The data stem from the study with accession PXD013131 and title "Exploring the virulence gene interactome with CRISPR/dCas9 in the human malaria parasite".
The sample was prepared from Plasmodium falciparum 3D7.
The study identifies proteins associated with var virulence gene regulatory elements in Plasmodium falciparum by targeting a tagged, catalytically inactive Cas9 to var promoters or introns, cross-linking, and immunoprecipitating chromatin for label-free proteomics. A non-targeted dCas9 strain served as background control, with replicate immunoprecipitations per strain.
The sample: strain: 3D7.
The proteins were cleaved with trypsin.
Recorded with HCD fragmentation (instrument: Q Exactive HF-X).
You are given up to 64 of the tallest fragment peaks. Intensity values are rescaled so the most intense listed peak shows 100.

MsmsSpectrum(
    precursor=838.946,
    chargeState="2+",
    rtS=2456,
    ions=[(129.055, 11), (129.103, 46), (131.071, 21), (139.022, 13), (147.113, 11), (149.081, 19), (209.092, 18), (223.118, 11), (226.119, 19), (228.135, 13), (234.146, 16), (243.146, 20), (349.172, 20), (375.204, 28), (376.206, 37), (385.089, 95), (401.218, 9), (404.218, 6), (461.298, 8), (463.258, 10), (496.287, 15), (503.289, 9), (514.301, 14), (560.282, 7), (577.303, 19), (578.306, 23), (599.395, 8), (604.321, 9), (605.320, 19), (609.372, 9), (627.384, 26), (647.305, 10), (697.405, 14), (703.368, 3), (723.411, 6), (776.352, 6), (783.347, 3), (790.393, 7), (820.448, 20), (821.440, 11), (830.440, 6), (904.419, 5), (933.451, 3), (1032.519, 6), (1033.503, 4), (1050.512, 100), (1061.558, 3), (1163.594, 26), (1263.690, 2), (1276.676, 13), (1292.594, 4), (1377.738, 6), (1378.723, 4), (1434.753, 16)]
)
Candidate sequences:
- NKGTIIPYSAEVEQK: 99%
Elemental formula: C74H121N19O25
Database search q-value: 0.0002
Source protein: Obg-like ATPase 1 (PF3D7_0722400, Q8IBM9)
Residues: 253-267
Assignments:
m/z 129.10: y1-H2O
m/z 147.11: y1
m/z 226.12: b2-NH3
m/z 243.15: b2
m/z 401.22: b4
m/z 404.22: y3
m/z 496.29: b5-H2O
m/z 503.29: y4
m/z 514.30: b5
m/z 609.37: b6-H2O
m/z 627.38: b6
m/z 647.31: int PYSAEV
m/z 703.37: y6
m/z 790.39: y7
m/z 830.44: precursor-NH3++
m/z 1032.52: y9-H2O
m/z 1033.50: y9-NH3
m/z 1050.51: y9
m/z 1163.59: y10
m/z 1276.68: y11
m/z 1377.74: y12
m/z 1434.75: y13